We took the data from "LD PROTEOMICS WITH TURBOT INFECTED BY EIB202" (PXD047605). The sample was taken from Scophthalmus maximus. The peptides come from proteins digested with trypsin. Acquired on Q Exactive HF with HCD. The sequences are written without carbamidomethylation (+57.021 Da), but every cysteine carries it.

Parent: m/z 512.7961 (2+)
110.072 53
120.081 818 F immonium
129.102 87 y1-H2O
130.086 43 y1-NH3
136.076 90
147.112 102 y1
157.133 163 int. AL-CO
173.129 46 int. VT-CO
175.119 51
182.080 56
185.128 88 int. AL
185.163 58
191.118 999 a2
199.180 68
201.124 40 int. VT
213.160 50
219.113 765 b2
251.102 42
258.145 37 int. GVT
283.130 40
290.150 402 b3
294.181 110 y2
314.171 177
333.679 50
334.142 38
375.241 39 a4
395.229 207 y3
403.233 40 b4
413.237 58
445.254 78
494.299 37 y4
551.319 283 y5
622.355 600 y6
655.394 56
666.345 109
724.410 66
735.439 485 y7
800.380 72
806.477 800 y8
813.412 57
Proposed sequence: AFALAGVTFK
Est. probability: 0.99
PTMs: none; Molecular formula: C50H77N11O12; Explained intensity: 83%; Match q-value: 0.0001; Measured neutral mass: 1023.578 Da; Residues whose order the peaks leave open: A1-F2